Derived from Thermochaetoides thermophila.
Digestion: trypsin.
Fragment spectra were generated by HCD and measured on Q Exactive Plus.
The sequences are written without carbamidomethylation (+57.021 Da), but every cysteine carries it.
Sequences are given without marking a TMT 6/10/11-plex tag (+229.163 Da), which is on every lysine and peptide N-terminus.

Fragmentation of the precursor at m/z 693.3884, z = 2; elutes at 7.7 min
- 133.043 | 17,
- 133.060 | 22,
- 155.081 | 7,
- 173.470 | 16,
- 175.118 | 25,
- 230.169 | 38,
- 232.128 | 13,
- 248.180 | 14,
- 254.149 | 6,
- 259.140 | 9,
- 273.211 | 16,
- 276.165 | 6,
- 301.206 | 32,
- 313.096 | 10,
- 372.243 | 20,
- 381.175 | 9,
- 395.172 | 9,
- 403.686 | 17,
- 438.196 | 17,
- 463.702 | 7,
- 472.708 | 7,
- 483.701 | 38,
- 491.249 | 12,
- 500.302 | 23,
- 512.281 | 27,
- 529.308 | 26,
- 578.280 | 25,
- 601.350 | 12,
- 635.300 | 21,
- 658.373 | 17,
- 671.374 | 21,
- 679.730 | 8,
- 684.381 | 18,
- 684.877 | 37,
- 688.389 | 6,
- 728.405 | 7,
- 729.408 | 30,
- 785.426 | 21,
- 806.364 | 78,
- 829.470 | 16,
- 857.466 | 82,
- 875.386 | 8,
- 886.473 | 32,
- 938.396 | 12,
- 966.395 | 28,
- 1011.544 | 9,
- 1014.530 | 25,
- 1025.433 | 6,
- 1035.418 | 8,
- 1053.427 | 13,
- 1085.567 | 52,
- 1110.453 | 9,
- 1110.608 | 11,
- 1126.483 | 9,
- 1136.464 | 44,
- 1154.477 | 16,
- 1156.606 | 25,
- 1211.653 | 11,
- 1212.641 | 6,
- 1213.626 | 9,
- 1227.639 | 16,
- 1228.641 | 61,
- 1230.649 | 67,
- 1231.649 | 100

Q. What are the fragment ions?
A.
175.118	y1 +R
276.165	y2 +T
529.308	y5 +PGV
728.405	y7 +AQ
785.426	y8 +G
886.473	y9 +T
1014.530	y10 +Q
1085.567	y11 +A
301.206	b1 +A
372.243	b2 +A
500.302	b3 +Q
601.350	b4 +T
658.373	b5 +G
729.408	b6 +A
857.466	b7 +Q
1011.544	b9 +PG
1110.608	b10 +V
1211.653	b11 +T
259.140	y2-NH3
512.281	y5-NH3
273.211	a1
829.470	a7
684.381	p-H2O²⁺
684.877	p-NH3²⁺
254.149	internal-PGV
230.169	cleaved tag

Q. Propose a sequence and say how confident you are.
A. AAQTGAQPGVTR [confident, 99%]

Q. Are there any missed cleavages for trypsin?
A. Zero.

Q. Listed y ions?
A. y1, y2, y5, y7, y8, y9, y10 and y11.

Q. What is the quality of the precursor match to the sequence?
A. Referenced to the computed m/z of 693.3886, the error is -0.2 ppm.